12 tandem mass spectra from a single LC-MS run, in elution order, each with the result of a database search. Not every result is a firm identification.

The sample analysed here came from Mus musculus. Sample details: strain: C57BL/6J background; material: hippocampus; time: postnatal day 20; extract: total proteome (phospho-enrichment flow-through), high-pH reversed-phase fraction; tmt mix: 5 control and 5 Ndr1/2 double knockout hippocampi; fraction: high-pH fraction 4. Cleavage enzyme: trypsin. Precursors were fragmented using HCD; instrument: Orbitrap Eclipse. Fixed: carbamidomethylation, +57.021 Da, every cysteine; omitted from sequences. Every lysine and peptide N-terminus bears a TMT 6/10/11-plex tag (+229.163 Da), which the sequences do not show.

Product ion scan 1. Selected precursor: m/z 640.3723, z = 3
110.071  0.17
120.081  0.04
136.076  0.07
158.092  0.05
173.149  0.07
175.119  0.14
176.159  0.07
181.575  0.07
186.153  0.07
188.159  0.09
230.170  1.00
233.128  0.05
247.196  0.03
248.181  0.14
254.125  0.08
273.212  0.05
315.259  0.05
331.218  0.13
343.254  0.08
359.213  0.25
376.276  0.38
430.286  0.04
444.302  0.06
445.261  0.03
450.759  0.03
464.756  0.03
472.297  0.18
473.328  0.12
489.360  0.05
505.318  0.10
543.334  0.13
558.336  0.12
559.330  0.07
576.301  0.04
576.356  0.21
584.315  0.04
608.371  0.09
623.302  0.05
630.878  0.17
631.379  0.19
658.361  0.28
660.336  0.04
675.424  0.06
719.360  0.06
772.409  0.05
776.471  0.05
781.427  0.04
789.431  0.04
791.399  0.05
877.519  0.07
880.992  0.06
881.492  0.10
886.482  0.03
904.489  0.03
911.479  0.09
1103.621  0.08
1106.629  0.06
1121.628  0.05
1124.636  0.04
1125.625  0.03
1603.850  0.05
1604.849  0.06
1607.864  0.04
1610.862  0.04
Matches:
- ELADNRLTTVAEK via the M+1 peak (99%)
Modifications: only the fixed ones
Intensity explained: 56%
Bond coverage: 12 of 12
Peak identities: y1 at 376.276, y2 at 505.318, y3 at 576.356, y4 at 675.424, y5 at 776.471, y6 at 877.519, y9++ at 630.878, b1 at 359.213, b2 at 472.297, b3 at 543.334, b4 at 658.361, b5 at 772.409, b6++ at 464.756, y3-NH3 at 559.330, b6-NH3 at 911.479, b8-H2O at 1124.636, a1 at 331.218, a2 at 444.302, whole tag at 230.170, y9++ isotope at 631.379

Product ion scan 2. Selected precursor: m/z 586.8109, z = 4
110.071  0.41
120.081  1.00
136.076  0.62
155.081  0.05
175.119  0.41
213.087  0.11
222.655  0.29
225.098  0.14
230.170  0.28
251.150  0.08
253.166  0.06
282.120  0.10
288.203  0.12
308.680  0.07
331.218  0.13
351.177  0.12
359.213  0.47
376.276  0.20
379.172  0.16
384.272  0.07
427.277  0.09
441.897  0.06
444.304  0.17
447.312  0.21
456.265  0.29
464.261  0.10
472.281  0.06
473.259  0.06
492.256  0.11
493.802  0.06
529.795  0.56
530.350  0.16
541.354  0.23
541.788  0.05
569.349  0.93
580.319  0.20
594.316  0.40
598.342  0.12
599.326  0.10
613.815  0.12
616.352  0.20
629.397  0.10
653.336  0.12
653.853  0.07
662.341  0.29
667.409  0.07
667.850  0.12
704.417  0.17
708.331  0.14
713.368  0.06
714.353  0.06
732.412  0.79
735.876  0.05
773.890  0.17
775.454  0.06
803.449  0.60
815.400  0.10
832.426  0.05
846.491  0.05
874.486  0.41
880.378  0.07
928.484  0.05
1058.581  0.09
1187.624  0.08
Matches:
- EPLYAAFPGSHLTN[+0.9840]GDLRR (99%)
Modifications: deamidation on N14
Intensity explained: 74%
Bond coverage: 15 of 18
Peak identities: y1 at 175.119, y2 at 331.218, y3 at 444.304, y3++ at 222.655, y5 at 616.352, y5++ at 308.680, y7 at 832.426, y8++ at 473.259, y9++ at 541.788, y11++ at 613.815, y12++ at 662.341, y12+++ at 441.897, y13++ at 735.876, b1 at 359.213, b2 at 456.265, b3 at 569.349, b4 at 732.412, b5 at 803.449, b6 at 874.486, y3-NH3 at 427.277, y5-H2O at 598.342, y5-NH3 at 599.326, y6-H2O at 713.368, y6-NH3 at 714.353, y7-NH3 at 815.400, y8-NH3 at 928.484, y12-H2O++ at 653.336, a3 at 541.354, a4 at 704.417, a5 at 775.454, a6 at 846.491, int(PG) at 155.081, int(SH) at 225.098, int(HL) at 251.150, int(GSH) at 282.120, int(PGSH) at 379.172, int(PGSHL) at 492.256, Imm-H at 110.071, Imm-F at 120.081, Imm-Y at 136.076, whole tag at 230.170

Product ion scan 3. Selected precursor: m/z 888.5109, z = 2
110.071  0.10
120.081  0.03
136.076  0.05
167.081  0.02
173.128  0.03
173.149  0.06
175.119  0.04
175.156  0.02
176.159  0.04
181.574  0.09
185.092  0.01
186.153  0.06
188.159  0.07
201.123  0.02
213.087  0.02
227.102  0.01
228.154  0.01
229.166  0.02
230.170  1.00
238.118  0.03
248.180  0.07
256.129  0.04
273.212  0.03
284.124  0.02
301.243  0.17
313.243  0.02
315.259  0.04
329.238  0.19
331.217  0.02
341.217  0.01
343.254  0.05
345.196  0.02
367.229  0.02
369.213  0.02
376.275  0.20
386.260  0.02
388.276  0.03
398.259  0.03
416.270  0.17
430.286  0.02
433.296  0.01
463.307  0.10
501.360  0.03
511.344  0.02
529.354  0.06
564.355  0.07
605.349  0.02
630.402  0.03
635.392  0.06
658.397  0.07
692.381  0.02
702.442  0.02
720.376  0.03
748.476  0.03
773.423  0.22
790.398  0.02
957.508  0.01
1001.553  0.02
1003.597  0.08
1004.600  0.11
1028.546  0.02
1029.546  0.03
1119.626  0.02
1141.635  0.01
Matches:
- VSLQ[+0.9840]DPSALATSK (99%)
Modifications: deamidation on Q4
Intensity explained: 67%
Bond coverage: 11 of 12
Peak identities: y1 at 376.275, y2 at 463.307, y3 at 564.355, y4 at 635.392, y5 at 748.476, y8 at 1003.597, b1 at 329.238, b2 at 416.270, b3 at 529.354, b4 at 658.397, b5 at 773.423, b7 at 957.508, b8 at 1028.546, b9 at 1141.635, b2-H2O at 398.259, b3-H2O at 511.344, a1 at 301.243, a2 at 388.276, a3 at 501.360, a4 at 630.402, int(PSA-H2O) at 238.118, int(PSA) at 256.129, int(PSAL) at 369.213, whole tag at 230.170

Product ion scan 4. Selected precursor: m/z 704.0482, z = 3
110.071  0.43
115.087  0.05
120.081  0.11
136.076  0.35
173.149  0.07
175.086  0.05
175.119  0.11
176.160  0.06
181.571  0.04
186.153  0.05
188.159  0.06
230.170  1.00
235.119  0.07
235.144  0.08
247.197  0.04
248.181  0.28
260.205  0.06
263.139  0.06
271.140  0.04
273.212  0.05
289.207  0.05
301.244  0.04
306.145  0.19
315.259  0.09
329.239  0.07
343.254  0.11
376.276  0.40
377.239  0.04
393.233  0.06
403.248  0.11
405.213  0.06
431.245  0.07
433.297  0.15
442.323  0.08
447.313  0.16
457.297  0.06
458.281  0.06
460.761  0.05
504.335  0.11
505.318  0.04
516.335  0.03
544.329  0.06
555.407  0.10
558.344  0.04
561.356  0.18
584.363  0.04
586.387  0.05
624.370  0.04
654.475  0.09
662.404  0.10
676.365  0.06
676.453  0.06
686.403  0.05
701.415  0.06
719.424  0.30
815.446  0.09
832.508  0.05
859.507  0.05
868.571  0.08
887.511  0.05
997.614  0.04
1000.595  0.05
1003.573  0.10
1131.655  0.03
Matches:
- LNTQEIFDDW[+15.9949]ARK (75%)
- another sequence or form (25%)
Peak identities: y1 at 376.276, y4++ at 403.248, y5++ at 460.761, b1 at 343.254, b2 at 457.297, b3 at 558.344, b4 at 686.403, b5 at 815.446, y3-NH3 at 586.387, a1 at 315.259, Imm-F at 120.081, whole tag at 230.170

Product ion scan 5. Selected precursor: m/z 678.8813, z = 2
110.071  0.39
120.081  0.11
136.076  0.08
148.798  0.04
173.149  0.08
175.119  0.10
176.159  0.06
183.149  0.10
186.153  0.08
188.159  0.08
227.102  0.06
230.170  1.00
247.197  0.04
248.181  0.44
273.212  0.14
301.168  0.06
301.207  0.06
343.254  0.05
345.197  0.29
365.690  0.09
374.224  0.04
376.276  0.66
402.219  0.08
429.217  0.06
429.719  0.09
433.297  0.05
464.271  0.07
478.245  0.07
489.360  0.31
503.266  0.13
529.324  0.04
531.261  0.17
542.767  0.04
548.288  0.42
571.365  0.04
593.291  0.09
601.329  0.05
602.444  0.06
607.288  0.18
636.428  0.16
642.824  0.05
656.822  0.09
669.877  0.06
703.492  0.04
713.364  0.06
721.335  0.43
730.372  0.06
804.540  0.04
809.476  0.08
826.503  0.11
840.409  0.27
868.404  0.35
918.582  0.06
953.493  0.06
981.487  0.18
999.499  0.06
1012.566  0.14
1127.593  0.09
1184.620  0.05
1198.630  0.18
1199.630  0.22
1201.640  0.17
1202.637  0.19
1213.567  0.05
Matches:
- DGEW[+3.9949]FIK (90%)
Modifications: oxidation to kynurenine on W4
Intensity explained: 50%
Bond coverage: 6 of 6
Peak identities: y1 at 376.276, y2 at 489.360, y3 at 636.428, y4 at 826.503, y6 at 1012.566, b1 at 345.197, b2 at 402.219, b3 at 531.261, b4 at 721.335, b5 at 868.404, b6 at 981.487, y4-NH3 at 809.476, a2 at 374.224, a3 at 503.266, a5 at 840.409, a6 at 953.493, parent-H2O++ at 669.877, Imm-F at 120.081, whole tag at 230.170

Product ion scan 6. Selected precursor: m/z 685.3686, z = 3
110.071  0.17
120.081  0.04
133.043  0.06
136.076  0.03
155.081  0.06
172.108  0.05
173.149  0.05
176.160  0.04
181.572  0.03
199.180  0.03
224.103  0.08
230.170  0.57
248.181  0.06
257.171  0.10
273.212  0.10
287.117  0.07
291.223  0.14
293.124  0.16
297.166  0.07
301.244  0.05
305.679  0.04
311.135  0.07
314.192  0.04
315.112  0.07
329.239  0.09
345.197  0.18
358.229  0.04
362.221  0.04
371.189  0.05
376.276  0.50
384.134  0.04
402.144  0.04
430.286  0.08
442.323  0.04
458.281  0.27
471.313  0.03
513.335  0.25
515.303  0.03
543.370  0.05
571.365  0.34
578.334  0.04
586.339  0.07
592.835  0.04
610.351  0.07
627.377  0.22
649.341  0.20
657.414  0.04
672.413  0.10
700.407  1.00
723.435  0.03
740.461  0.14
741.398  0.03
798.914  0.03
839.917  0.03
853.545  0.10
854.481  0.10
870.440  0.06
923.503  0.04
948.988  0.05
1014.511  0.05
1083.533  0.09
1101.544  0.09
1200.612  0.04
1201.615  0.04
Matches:
- VEGPEEIRW[+3.9949]FSDK (85%)
- another sequence or form (15%)
Modifications: oxidation to kynurenine on W9
Intensity explained: 27%
Bond coverage: 7 of 12
Peak identities: y1 at 376.276, y3 at 578.334, y7++ at 592.835, y11++ at 798.914, b1 at 329.239, b2 at 458.281, b3 at 515.303, b5 at 741.398, b6 at 870.440, b12++ at 839.917, a1 at 301.244, a2 at 430.286, Imm-F at 120.081, whole tag at 230.170

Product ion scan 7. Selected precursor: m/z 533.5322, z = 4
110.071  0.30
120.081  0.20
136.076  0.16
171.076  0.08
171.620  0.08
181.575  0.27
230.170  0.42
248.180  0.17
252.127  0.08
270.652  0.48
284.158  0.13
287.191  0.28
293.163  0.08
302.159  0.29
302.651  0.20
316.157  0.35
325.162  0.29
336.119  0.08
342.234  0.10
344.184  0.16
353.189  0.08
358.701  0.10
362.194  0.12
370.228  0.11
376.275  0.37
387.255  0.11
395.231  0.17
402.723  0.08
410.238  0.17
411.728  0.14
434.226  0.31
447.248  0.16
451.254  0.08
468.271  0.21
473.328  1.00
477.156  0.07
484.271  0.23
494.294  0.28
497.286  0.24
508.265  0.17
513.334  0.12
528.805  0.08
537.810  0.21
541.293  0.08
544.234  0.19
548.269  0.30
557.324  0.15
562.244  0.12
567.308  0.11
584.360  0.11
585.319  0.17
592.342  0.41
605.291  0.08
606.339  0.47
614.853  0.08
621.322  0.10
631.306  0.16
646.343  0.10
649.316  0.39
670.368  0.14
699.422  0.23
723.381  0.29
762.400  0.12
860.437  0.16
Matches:
- GM[+15.9949]NTLVGYDLVPEPK and an aluminium ion in place of three protons (+23.958 Da), position not fixed by the fragments (90%)
Peak identities: y1 at 376.275, y2 at 473.328, y4 at 723.381, y4++ at 362.194, y5++ at 411.728, y6++ at 468.271, b1 at 287.191, b2 at 434.226, b3 at 548.269, b4 at 649.316, b5 at 762.400, y4-H2O++ at 353.189, y5-H2O++ at 402.723, b2-CH4SO at 370.228, b3-CH4SO at 484.271, b4-CH4SO at 585.319, b4-H2O at 631.306, a4 at 621.322, int(GYD) at 336.119, Imm-Y at 136.076, whole tag at 230.170

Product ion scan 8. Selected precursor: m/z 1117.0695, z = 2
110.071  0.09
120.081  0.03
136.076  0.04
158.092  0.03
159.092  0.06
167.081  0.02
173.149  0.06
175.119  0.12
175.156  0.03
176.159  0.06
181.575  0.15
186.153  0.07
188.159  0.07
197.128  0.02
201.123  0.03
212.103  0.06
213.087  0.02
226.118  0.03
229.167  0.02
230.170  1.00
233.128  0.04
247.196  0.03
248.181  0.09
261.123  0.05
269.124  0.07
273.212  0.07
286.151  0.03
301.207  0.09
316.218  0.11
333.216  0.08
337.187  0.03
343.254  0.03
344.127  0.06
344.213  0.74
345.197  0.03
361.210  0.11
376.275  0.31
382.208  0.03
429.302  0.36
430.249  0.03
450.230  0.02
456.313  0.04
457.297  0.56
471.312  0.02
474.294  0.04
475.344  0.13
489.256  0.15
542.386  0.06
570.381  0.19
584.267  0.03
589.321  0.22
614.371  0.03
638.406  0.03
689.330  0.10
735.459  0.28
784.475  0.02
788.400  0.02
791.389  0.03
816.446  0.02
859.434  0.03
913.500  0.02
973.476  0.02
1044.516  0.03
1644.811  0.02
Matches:
- MLDINNQQLELSDWQR via the M+1 peak (65%)
- another sequence or form (35%)
Peak identities: y1 at 175.119, y3 at 489.256, b1 at 361.210, b2 at 474.294, b3 at 589.321, b5 at 816.446, y1-NH3 at 158.092, y2-NH3 at 286.151, a1 at 333.216, Imm-W at 159.092, whole tag at 230.170

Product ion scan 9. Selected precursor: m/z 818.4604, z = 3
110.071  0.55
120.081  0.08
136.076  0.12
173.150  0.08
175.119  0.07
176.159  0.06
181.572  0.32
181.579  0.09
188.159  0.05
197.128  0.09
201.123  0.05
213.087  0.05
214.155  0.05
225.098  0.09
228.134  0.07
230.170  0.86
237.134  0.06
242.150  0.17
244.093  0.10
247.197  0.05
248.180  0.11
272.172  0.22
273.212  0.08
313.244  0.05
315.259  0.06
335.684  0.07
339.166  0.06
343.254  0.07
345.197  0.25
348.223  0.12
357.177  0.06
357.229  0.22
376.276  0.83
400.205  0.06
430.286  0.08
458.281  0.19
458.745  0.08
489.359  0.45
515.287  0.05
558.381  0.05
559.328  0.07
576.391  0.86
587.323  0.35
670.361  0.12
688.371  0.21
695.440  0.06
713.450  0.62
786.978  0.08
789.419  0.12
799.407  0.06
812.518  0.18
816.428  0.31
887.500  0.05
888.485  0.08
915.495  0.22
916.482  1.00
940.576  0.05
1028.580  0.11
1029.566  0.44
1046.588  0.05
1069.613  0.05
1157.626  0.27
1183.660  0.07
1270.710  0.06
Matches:
- DLETQ[+0.9840]VIQLNEQVHSLK (40%)
- DLETQVIQ[+0.9840]LNEQVHSLK (10%)
- another sequence or form (50%)
These differ only in where the modification sits.
Peak identities, assuming the first: y1 at 376.276, y2 at 489.359, y3 at 576.391, y4 at 713.450, y4++ at 357.229, y5 at 812.518, y6 at 940.576, y7 at 1069.613, y8 at 1183.660, b1 at 345.197, b2 at 458.281, b3 at 587.323, b4 at 688.371, b6 at 916.482, b7 at 1029.566, b8 at 1157.626, b9 at 1270.710, y3-H2O at 558.381, y4-H2O at 695.440, y4-H2O++ at 348.223, b4-H2O at 670.361, b5-H2O at 799.407, a2 at 430.286, a3 at 559.328, a6 at 888.485, int(SL) at 201.123, int(IQ-CO) at 214.155, int(HS) at 225.098, int(LN) at 228.134, int(VH) at 237.134, int(IQ) at 242.150, int(NE) at 244.093, int(LNE-H2O) at 339.166, int(LNE) at 357.177, Imm-H at 110.071, whole tag at 230.170

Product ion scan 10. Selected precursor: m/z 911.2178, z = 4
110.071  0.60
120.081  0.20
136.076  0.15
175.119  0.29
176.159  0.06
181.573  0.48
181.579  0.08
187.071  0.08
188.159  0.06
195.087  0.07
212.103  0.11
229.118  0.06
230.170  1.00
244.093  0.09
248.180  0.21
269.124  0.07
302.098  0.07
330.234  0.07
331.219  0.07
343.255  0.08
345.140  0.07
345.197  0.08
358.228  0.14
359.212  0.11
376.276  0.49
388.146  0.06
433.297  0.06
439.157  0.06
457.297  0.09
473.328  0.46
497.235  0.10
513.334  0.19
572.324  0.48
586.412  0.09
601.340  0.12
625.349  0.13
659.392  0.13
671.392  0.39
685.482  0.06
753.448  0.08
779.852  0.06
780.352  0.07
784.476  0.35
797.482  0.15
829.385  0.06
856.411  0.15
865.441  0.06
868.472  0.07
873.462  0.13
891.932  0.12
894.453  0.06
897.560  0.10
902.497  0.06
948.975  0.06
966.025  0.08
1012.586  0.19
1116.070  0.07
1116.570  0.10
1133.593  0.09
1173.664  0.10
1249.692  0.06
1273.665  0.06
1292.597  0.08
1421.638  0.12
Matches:
- QVDVLIDTCHGEDALPNGLDVTFEVTELRR via the M+1 peak (99%)
Modifications: only the fixed ones
Intensity explained: 54%
Bond coverage: 16 of 29
Peak identities: y1 at 175.119, y2 at 331.219, y7 at 902.497, y10 at 1249.692, y10++ at 625.349, y15++ at 873.462, y20++ at 1116.070, b1 at 358.228, b2 at 457.297, b3 at 572.324, b4 at 671.392, b5 at 784.476, b6 at 897.560, b7 at 1012.586, b9 at 1273.665, b13++ at 856.411, b14++ at 891.932, y9-NH3 at 1133.593, a1 at 330.234, int(PNG) at 269.124, int(GED) at 302.098, int(HGED) at 439.157, int(PNGLD) at 497.235, Imm-H at 110.071, Imm-F at 120.081, whole tag at 230.170, y20++ isotope at 1116.570

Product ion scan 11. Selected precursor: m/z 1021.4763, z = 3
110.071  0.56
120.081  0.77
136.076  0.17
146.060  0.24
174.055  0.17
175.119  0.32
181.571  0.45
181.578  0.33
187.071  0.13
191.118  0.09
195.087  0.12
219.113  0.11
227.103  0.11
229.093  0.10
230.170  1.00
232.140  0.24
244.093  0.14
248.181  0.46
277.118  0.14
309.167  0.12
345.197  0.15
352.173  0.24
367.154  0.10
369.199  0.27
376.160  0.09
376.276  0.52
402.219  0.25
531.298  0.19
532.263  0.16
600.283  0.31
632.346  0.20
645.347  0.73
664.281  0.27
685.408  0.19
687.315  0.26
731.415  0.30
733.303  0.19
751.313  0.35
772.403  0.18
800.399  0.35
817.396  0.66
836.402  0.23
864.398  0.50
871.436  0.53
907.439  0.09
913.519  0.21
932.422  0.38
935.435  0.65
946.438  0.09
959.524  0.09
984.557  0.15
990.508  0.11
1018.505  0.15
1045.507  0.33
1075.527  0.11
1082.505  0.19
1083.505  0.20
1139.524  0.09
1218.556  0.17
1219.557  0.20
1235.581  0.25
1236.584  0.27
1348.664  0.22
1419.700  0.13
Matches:
- GDM[+15.9949]DSLAFGGGGGEFALW[+3.9949]LDGDLYHGR (90%)
Modifications: oxidation on M3 and oxidation to kynurenine on W18
Intensity explained: 74%
Bond coverage: 18 of 26
Peak identities: y1 at 175.119, y2 at 232.140, y3 at 369.199, y4 at 532.263, y5 at 645.347, y7 at 817.396, y8 at 932.422, y9 at 1045.507, y10 at 1235.581, y11 at 1348.664, y12 at 1419.700, b2 at 402.219, b4 at 664.281, b5 at 751.313, b6 at 864.398, b7 at 935.435, b8 at 1082.505, b9 at 1139.524, y3-NH3 at 352.173, y10-NH3 at 1218.556, b4-CH4SO at 600.283, b5-CH4SO at 687.315, b5-H2O at 733.303, b6-CH4SO at 800.399, b7-CH4SO at 871.436, b8-CH4SO at 1018.505, b9-CH4SO at 1075.527, a6 at 836.402, a7 at 907.439, int(GE) at 187.071, int(AF-CO) at 191.118, int(HG) at 195.087, int(AF) at 219.113, int(GGGG) at 229.093, int(GGE) at 244.093, int(EF) at 277.118, Imm-H at 110.071, Imm-F at 120.081, Imm-Y at 136.076, whole tag at 230.170, b8 isotope at 1083.505, y10-NH3 isotope at 1219.557, y10 isotope at 1236.584

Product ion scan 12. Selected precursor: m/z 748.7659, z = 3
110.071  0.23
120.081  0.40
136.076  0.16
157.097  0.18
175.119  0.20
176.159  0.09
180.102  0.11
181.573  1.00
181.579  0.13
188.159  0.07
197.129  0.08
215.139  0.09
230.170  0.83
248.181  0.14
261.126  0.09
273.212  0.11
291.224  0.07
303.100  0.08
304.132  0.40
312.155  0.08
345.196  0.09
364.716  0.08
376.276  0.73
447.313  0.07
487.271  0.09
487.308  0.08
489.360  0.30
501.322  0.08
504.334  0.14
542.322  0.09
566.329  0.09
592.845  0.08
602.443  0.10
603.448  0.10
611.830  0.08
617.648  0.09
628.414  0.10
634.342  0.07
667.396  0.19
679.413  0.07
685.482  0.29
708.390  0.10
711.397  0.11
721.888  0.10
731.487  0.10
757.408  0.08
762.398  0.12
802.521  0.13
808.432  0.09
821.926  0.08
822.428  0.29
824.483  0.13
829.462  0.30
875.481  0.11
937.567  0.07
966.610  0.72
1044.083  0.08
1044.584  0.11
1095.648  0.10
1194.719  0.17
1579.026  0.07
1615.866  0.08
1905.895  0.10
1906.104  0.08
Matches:
- DINRLLEETQ[+0.9840]AELLK (95%)
Modifications: deamidation on Q10
Intensity explained: 28%
Bond coverage: 8 of 14
Peak identities: y1 at 376.276, y2 at 489.360, y3 at 602.443, y4 at 731.487, y5 at 802.521, b1 at 345.196, b4++ at 364.716, b7++ at 542.322, b10++ at 721.888, b11++ at 757.408, b12++ at 821.926, b4-NH3 at 711.397, b5-NH3 at 824.483, b6-NH3 at 937.567, whole tag at 230.170